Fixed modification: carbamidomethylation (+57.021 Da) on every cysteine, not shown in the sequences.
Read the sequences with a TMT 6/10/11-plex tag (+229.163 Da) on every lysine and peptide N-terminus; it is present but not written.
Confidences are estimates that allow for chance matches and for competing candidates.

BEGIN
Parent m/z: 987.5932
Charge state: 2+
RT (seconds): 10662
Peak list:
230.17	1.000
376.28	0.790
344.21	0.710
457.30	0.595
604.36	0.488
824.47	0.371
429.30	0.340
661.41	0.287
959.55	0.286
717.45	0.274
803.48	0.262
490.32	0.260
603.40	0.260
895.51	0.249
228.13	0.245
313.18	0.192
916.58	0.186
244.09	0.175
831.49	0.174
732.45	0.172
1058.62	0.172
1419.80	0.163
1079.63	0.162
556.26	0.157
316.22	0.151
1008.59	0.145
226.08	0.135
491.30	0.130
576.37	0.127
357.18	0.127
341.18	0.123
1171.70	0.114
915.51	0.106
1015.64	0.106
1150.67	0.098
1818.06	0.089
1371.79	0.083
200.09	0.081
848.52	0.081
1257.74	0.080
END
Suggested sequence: NIFLNQVLAEINK - 0.99
Modifications: only the fixed ones; Theoretical neutral mass: 1973.1715 Da; Mass error: +0.2 ppm; Backbone bonds with an ion: 12 of 12; Protein match: Exocyst complex component 4 (EXOC4, Q96A65); Measured neutral mass: 1973.172 Da
Fragment matches:
ion	m/z
cleaved tag	230.17
y1	376.28
b1	344.21
b2	457.30
b3	604.36
a2	429.30
b6	959.55
b4	717.45
y5	803.48
y2	490.32
y3	603.40
int. LN	228.13
b5	831.49
y4	732.45
b7	1058.62
a1	316.22
a3	576.37
int. EIN	357.18
b8	1171.70
y7	1015.64
b10	1371.79
y9	1257.74

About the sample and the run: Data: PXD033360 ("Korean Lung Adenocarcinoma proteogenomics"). Sample species: Homo sapiens. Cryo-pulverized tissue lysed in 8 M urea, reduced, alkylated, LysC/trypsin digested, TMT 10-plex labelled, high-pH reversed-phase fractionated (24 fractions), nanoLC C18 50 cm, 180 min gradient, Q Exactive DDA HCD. Recorded for this sample: material: lung tissue; clinical group: never-smoker lung adenocarcinoma without EGFR or ALK alteration; extract: tryptic peptides, high-pH reversed-phase fraction, global proteome; fraction: 24. Enzymatic digestion was performed using trypsin. Fragmentation: HCD; instrument: Q Exactive.